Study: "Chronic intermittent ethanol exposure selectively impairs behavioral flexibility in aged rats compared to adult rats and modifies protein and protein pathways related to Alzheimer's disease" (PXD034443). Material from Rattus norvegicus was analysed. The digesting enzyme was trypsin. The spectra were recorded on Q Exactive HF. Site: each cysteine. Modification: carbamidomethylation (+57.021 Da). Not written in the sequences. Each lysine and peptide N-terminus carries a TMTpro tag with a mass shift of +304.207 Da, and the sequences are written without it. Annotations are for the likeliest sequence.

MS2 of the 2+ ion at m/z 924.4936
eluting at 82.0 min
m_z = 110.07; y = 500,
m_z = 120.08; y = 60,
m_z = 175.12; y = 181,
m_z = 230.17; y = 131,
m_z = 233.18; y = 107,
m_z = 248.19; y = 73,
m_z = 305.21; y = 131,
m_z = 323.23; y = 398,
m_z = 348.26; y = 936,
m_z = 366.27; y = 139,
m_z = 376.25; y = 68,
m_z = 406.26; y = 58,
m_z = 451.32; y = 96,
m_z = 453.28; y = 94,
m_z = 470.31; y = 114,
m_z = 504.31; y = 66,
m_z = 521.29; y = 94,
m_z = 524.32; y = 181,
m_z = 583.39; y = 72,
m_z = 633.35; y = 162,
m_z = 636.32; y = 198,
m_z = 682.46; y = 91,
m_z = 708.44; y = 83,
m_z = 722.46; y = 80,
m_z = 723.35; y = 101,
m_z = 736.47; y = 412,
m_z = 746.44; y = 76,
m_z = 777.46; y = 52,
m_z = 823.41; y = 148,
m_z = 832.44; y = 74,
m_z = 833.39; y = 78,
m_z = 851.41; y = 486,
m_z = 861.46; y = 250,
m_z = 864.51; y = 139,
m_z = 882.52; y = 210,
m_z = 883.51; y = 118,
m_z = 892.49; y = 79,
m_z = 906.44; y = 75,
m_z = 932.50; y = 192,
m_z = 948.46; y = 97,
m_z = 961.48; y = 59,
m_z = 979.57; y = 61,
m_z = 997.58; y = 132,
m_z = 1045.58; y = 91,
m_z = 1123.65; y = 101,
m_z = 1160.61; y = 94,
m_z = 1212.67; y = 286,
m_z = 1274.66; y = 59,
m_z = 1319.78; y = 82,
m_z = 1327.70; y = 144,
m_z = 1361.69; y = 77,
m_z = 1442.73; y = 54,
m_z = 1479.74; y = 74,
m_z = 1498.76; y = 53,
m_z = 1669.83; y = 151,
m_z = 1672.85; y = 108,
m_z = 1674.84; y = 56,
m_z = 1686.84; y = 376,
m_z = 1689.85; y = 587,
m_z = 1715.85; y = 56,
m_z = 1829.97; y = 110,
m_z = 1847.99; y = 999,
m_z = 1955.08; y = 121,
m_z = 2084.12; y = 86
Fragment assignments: 175.12 y1, 470.31 y4, 583.39 y5, 682.46 y6, 997.58 y8, 1212.67 y10, 1327.70 y11, 1442.73 y12, 406.26 b1, 521.29 b2, 636.32 b3, 723.35 b4, 851.41 b5, 948.46 b6, 453.28 y4-NH3, 883.51 y7-NH3, 833.39 b5-H2O, 823.41 a5, 1847.99 precursor, 305.21 cleaved tag
Candidate sequences:
1. TDDSQPW[+31.9898]VLPVVR: 90%
Modifications: dioxidation on W7 | Mass error: -1.3 ppm | Protein: Aspartate aminotransferase, cytoplasmic (Got1, P13221) | Residues: 43-55 | Observed mass: 1846.973 Da | Residues the ladder does not order: P10-V12